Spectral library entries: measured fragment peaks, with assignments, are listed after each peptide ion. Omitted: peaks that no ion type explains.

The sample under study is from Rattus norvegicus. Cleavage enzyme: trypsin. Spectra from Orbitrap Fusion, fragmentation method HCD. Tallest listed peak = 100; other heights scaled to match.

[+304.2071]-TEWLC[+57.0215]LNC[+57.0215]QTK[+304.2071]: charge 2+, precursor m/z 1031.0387
159.091, 4 (W immonium)
246.127, 4 (internal LC[+57.0215]-CO)
274.122, 7 (internal LC[+57.0215])
275.080, 4 (internal NC[+57.0215])
289.096, 3 (internal C[+57.0215]Q)
305.214, 48 (cleaved tag)
378.267, 12 (a1)
388.164, 8 (internal C[+57.0215]LN)
403.139, 4 (internal NC[+57.0215]Q)
406.262, 46 (b1)
451.319, 83 (y1)
460.200, 3 (internal WLC[+57.0215])
507.309, 19 (a2)
517.294, 8 (b2-H2O)
534.300, 3 (y6++)
534.356, 3 (y2-H2O)
535.304, 100 (b2)
548.196, 4 (internal C[+57.0215]LNC[+57.0215])
552.367, 54 (y2)
663.399, 13 (y3-NH3)
680.425, 25 (y3)
693.388, 44 (a3)
703.372, 5 (b3-H2O)
721.383, 85 (b3)
806.472, 15 (a4)
822.447, 3 (y4-H2O)
823.429, 4 (y4-NH3)
834.467, 58 (b4)
840.456, 36 (y4)
937.471, 7 (y5-NH3)
954.498, 41 (y5)
966.502, 20 (a5)
976.487, 3 (b5-H2O)
994.497, 48 (b5)
1022.033, 6 (p-H2O++)
1022.530, 8 (p-NH3++)
1050.553, 3 (y6-NH3)
1067.582, 21 (y6)
1079.584, 8 (a6)
1107.581, 17 (b6)
1193.632, 4 (a7)
1210.588, 5 (y7-NH3)
1221.624, 20 (b7)
1227.613, 31 (y7)
1323.671, 4 (y8-NH3)
1340.697, 11 (y8)
1353.657, 4 (a8)
1381.656, 6 (b8)
1509.713, 7 (b9)
1526.778, 5 (y9)
1610.758, 3 (b10)
1611.759, 3 (b10 iso1)
1655.825, 4 (y10)
How sure: 99%

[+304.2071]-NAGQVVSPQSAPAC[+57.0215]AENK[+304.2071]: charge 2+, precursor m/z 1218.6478
186.087, 2 (internal GQ)
226.118, 5 (internal PQ)
232.075, 2 (internal AC[+57.0215])
285.155, 2 (internal GQV)
295.140, 2 (internal SPQ-H2O)
305.214, 27 (cleaved tag)
313.151, 3 (internal SPQ)
329.127, 5 (internal PAC[+57.0215])
361.117, 2 (internal C[+57.0215]AE)
384.188, 3 (internal PQSA)
391.262, 6 (a1)
400.164, 5 (internal APAC[+57.0215])
400.182, 2 (internal SPQS)
419.257, 43 (b1)
451.319, 31 (y1)
462.299, 9 (a2)
490.294, 30 (b2)
529.207, 5 (internal PAC[+57.0215]AE)
547.315, 22 (b3)
548.338, 2 (y2-NH3)
565.362, 33 (y2)
643.249, 5 (internal PAC[+57.0215]AEN)
647.379, 21 (a4)
657.363, 2 (b4-H2O)
658.347, 3 (b4-NH3)
675.374, 100 (b4)
694.404, 17 (y3)
746.447, 17 (a5)
756.433, 2 (b5-H2O)
757.416, 4 (b5-NH3)
765.441, 13 (y4)
774.442, 78 (b5)
845.514, 8 (a6)
856.485, 5 (b6-NH3)
873.510, 62 (b6)
925.471, 16 (y5)
932.546, 6 (a7)
942.533, 6 (b7-H2O)
960.542, 43 (b7)
996.510, 5 (y6)
1075.551, 2 (y7-H2O)
1076.539, 4 (y7-NH3)
1093.561, 57 (y7)
1164.599, 12 (y8)
1185.655, 6 (b9)
1210.135, 2 (p-NH3++)
1210.631, 5 (p-NH3++ iso1)
1251.631, 8 (y9)
1252.632, 10 (y9 iso1)
1272.685, 3 (b10)
1325.712, 5 (b11-H2O)
1326.712, 6 (b11-H2O iso1)
1343.722, 6 (b11)
1344.726, 6 (b11 iso1)
1379.690, 2 (y10)
1459.716, 3 (y11-NH3)
1476.740, 12 (y11)
1563.776, 4 (y12)
How sure: 99%

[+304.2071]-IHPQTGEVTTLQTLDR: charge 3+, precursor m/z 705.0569
158.092, 3 (y1-NH3)
175.119, 51 (y1)
187.071, 3 (internal GE)
198.123, 10 (internal PQ-CO)
201.123, 3 (internal VT)
212.103, 4 (internal QT-H2O)
226.118, 38 (internal PQ)
230.113, 4 (internal QT)
235.119, 5 (internal HP)
273.119, 4 (y2-NH3)
278.182, 19 (b2++)
288.119, 4 (internal TGE)
290.145, 3 (y2)
305.214, 21 (cleaved tag)
309.156, 8 (internal PQT-H2O)
326.708, 5 (b3++)
327.166, 9 (internal PQT)
343.197, 4 (internal TLQ)
384.187, 5 (internal PQTG)
390.303, 26 (a1)
390.737, 19 (b4++)
403.229, 4 (y3)
418.298, 89 (b1)
432.256, 9 (b5-H2O++)
441.262, 4 (b5++)
444.245, 2 (internal TTLQ)
460.767, 4 (b6-H2O++)
469.772, 5 (b6++)
504.277, 7 (y4)
513.230, 8 (internal PQTGE)
520.277, 4 (y14+++)
527.362, 32 (a2)
534.293, 18 (b7++)
555.357, 100 (b2)
583.828, 5 (b8++)
615.308, 5 (y5-NH3)
625.346, 4 (b9-H2O++)
632.335, 12 (y5)
745.419, 10 (y6)
771.400, 5 (y14-NH3++)
839.429, 4 (y15-H2O++)
846.467, 14 (y7)
947.514, 27 (y8)
1046.582, 17 (y9)
1175.625, 5 (y10)
1232.646, 19 (y11)
1315.680, 3 (y12-H2O)
1333.694, 24 (y12)
1444.728, 3 (y13-NH3)
1445.732, 4 (y13-NH3 iso1)
1461.754, 4 (y13)
1558.806, 5 (y14)
1559.806, 6 (y14 iso1)
How sure: 99%

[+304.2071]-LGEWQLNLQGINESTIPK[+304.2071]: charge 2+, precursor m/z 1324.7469
305.214, 19 (cleaved tag)
390.304, 8 (a1)
418.298, 17 (b1)
451.320, 25 (y1)
548.372, 100 (y2)
604.362, 18 (b3)
661.457, 8 (y3)
790.440, 9 (b4)
918.498, 12 (b5)
1031.582, 13 (b6)
1145.625, 11 (b7)
How sure: 99%

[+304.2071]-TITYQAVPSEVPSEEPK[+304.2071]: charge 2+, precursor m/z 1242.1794
185.092, 2 (internal PS)
296.124, 5 (internal PSE-H2O)
305.214, 12 (cleaved tag)
314.134, 9 (internal PSE)
363.166, 2 (internal YQA)
378.267, 4 (a1)
393.176, 2 (internal TYQ)
406.262, 28 (b1)
413.202, 7 (internal VPSE)
443.177, 4 (internal PSEE)
451.319, 12 (y1)
464.213, 2 (internal TYQA)
491.351, 6 (a2)
501.335, 4 (b2-H2O)
510.255, 1 (internal PSEVP)
519.345, 23 (b2)
548.372, 100 (y2)
592.398, 4 (a3)
602.382, 5 (b3-H2O)
620.393, 30 (b3)
659.404, 9 (y3-H2O)
677.414, 11 (y3)
755.461, 7 (a4)
765.446, 9 (b4-H2O)
783.456, 21 (b4)
788.448, 1 (y4-H2O)
806.456, 4 (y4)
883.520, 5 (a5)
911.515, 42 (b5)
954.557, 7 (a6)
964.542, 3 (b6-H2O)
972.532, 5 (y6-H2O)
982.552, 64 (b6)
990.541, 57 (y6)
1053.625, 7 (a7)
1063.609, 2 (b7-H2O)
1064.592, 2 (b7-NH3)
1081.620, 46 (b7)
1089.610, 6 (y7)
1218.648, 2 (y8)
1305.688, 2 (y9)
1384.726, 2 (y10-H2O)
1394.747, 2 (b10)
1402.737, 17 (y10)
1493.823, 2 (b11)
1501.806, 2 (y11)
How sure: 99%

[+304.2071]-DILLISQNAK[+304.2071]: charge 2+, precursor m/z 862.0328
199.180, 2 (internal IL-CO)
201.123, 2 (internal IS)
216.098, 3 (internal SQ)
227.175, 5 (internal IL)
305.214, 24 (cleaved tag)
330.141, 2 (internal SQN)
340.260, 3 (internal ILL)
401.178, 3 (internal SQNA)
420.241, 100 (b1)
443.225, 2 (internal ISQN)
451.320, 45 (y1)
505.330, 14 (a2)
522.357, 28 (y2)
533.325, 66 (b2)
618.414, 11 (a3)
619.373, 3 (y3-NH3)
636.400, 27 (y3)
646.409, 97 (b3)
731.498, 12 (a4)
746.447, 2 (y4-H2O)
747.432, 7 (y4-NH3)
759.493, 93 (b4)
764.458, 13 (y4)
833.480, 4 (y5-H2O)
834.464, 7 (y5-NH3)
844.582, 5 (a5)
851.490, 58 (y5)
853.028, 4 (p-H2O++)
853.522, 6 (p-NH3++)
872.577, 39 (b5)
941.598, 6 (b6-H2O)
947.549, 2 (y6-NH3)
959.609, 12 (b6)
964.574, 25 (y6)
1069.657, 6 (b7-H2O)
1077.658, 16 (y7)
1087.666, 5 (b7)
1173.717, 3 (y8-NH3)
1190.741, 7 (y8)
1201.711, 6 (b8)
1272.748, 6 (b9)
1303.825, 5 (y9)
How sure: 99%